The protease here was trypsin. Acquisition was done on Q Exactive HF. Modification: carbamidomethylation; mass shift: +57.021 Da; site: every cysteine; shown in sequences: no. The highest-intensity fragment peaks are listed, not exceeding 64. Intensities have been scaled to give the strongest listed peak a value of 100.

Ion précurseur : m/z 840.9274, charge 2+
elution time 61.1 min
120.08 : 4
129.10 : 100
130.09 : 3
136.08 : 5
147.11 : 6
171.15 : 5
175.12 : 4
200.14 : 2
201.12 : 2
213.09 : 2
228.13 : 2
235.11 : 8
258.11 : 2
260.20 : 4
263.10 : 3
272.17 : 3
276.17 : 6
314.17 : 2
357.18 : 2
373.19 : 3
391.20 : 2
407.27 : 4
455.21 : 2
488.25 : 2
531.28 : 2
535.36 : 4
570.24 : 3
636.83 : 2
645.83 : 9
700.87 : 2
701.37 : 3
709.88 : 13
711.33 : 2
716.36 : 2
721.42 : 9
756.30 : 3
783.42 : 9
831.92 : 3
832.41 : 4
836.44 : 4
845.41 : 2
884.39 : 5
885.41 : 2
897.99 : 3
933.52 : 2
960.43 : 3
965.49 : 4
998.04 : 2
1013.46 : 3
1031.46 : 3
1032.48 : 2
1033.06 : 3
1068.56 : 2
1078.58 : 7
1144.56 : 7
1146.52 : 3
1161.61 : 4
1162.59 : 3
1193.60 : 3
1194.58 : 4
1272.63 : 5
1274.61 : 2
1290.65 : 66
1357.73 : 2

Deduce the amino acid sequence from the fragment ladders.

Precursor m/z 840.9274, charge 2+, neutral mass 1679.840 Da.

Beginning at water plus a proton (19.018), read the y ions from the C-terminus:
y1 147.11: +128.09 = K
y2 260.20: +113.09 = L/I
y3 407.27: +147.07 = F
y4 535.36: +128.09 = K
y(n) 721.42: +186.06 = perhaps W, or A + D, or E + G (order unknown)
y(n) 836.44: +115.02 = D
y(n) 965.49: +129.05 = E
y(n) 1078.58: +113.09 = L/I
y(n) 1193.60: +115.02 = D
y(n) 1290.65: +97.05 = P
Last y ion to whole peptide (MH+): 390.20 = a stretch that the mass alone does not identify

b series, read from the N-terminus, beginning at a proton (1.007):
b2 263.10: +262.09 = perhaps D + F, or M + M (order unknown)
b3 391.20: +128.10 = K
b4 488.25: +97.05 = P
b6 716.36: +228.11 = perhaps D + L/I, or E + V, or M + P (order unknown)
b7 845.41: +129.05 = E
b8 960.43: +115.02 = D
b(n) 1274.61: +314.18 = perhaps K + W (order unknown)
What is left from the last b ion to MH+ less water: 388.23 = a stretch that the mass alone does not identify

The steps fix (262.09 Da)KPDLED(186.06 Da)KFLK, where a mass stands for residues that they leave open. L is written for L/I.

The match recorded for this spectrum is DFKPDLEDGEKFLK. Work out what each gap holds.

- DF: calculated 262.095, observed 262.09
- GE: calculated 186.064, observed 186.06
Calculated mass 1679.841 Da; observed 1679.840 Da.

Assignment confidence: 99%
Peak identities:
mz,ion
147.11,y1 +K
260.20,y2 +L
407.27,y3 +F
535.36,y4 +K
721.42,y6 +GE
836.44,y7 +D
965.49,y8 +E
1078.58,y9 +L
1193.60,y10 +D
1290.65,y11 +P
645.83,y11++
709.88,y12++ +K
783.42,y13++ +F
263.10,b2 +DF
391.20,b3 +K
488.25,b4 +P
716.36,b6 +DL
845.41,b7 +E
960.43,b8 +D
1274.61,b11 +GEK
711.33,b12++ +F
129.10,y1-H2O
130.09,y1-NH3
531.28,y9-NH3++
1272.63,y11-H2O
636.83,y11-H2O++
700.87,y12-H2O++
701.37,y12-NH3++
373.19,b3-H2O
235.11,a2
831.92,p-H2O++
832.41,p-NH3++
213.09,internal PD
276.17,internal FK
455.21,internal PDLE
570.24,internal PDLED
120.08,Imm-F